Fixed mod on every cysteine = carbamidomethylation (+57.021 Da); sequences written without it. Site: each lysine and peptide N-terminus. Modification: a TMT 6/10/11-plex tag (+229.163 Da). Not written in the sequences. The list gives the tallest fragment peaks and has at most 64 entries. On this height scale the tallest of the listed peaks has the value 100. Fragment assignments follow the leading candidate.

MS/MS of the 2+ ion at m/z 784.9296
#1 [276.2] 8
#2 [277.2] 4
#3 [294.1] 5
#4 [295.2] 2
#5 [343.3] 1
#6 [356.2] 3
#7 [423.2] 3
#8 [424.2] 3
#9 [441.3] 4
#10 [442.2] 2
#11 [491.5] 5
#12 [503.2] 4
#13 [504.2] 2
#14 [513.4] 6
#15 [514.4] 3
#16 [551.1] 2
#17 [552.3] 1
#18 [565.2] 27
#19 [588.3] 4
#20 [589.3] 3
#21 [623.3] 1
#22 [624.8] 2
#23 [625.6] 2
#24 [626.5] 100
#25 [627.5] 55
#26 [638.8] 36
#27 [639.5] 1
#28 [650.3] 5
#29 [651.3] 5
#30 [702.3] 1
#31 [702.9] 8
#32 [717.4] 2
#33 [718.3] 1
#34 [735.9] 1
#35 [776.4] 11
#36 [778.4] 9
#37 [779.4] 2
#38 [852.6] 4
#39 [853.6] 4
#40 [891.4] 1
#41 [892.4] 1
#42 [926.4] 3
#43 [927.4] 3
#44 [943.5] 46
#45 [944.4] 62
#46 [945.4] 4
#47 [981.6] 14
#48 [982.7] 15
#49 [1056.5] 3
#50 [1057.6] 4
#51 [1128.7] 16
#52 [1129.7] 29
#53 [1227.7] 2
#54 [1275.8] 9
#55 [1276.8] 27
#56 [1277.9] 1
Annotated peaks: 294.1 y2, 441.3 y3, 588.3 y4, 717.4 y5, 943.5 y7, 1056.5 y8, 343.3 b1, 513.4 b3, 626.5 b4, 852.6 b6, 981.6 b7, 1128.7 b8, 1275.8 b9, 276.2 y2-H2O, 423.2 y3-H2O, 926.4 y7-NH3, 442.2 y3 13C, 514.4 b3 13C
Proposed peptides:
1. LGLIPEEFFQF - 99%
Mods: only the fixed ones; Elemental formula: C75[13C]4H114N13[15N]O19; Precursor mass error: -2.7 ppm; Share of listed intensity explained: 40%; Backbone bonds with an ion: 7 of 10; Organism: Rattus norvegicus; Neutral mass: 1567.845 Da; Termini: one end was not made by the enzyme

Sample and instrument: The sample was sourced from Rattus norvegicus. Experimental condition: strain: Han Wistar (RjHan:WI); time: 12 weeks on diet; diet: CDAA and CSAA animals mixed in one TMT plex. The digestion used trypsin. The spectra come from Orbitrap Fusion Lumos, and fragmentation was by CID. Fragments were measured at unit resolution, so match them within 0.5 m/z.